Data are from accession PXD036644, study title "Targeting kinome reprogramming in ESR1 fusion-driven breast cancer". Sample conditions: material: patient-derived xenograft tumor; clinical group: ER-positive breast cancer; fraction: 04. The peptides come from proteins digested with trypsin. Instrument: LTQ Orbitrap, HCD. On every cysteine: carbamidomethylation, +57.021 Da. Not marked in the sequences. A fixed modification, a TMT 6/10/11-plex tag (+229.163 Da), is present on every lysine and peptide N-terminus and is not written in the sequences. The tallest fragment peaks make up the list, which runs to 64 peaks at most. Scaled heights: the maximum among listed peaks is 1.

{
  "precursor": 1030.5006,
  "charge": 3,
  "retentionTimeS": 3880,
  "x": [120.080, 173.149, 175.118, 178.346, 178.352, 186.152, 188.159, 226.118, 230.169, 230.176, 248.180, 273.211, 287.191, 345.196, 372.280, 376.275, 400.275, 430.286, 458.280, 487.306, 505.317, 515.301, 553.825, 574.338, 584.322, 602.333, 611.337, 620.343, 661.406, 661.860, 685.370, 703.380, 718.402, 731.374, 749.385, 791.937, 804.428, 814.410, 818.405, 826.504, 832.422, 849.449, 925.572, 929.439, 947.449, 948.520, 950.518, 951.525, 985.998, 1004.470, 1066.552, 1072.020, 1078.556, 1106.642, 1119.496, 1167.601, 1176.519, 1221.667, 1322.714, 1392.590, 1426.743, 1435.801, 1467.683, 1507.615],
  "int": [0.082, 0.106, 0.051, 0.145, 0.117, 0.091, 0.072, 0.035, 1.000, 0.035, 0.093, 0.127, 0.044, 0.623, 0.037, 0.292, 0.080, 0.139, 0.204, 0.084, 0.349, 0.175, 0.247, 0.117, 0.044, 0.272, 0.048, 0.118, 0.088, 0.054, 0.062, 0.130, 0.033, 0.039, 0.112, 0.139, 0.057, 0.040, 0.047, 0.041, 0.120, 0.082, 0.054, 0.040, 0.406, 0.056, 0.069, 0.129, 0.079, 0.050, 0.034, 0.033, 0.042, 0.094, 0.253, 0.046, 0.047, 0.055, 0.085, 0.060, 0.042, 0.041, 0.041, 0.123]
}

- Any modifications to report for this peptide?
  Modifications to report: none.

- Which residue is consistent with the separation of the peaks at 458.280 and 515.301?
  gap=57.021; residue=glycine (G); residue mass=57.021

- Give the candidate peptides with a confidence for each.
  - DLGSTEDGDGTDDFLTDKEDEK	0.99

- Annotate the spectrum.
  F immonium at 120.080, cleaved tag at 230.169, b1 at 345.196, y1 at 376.275, a2 at 430.286, b2 at 458.280, a3 at 487.306, y2 at 505.317, b3 at 515.301, y5++ at 553.825, a4 at 574.338, b4-H2O at 584.322, b4 at 602.333, y6++ at 611.337, y3 at 620.343, y7++ at 661.860, b5-H2O at 685.370, b5 at 703.380, y8++ at 718.402, y4-H2O at 731.374, y4 at 749.385, y9++ at 791.937, a6 at 804.428, b6-H2O at 814.410, b6 at 832.422, y10++ at 849.449, b7-H2O at 929.439, b7 at 947.449, y13++ at 985.998, b8 at 1004.470, y15++ at 1072.020, y5 at 1106.642, b9 at 1119.496, b10 at 1176.519, y6 at 1221.667, y7 at 1322.714, b12 at 1392.590, y8 at 1435.801, b13 at 1507.615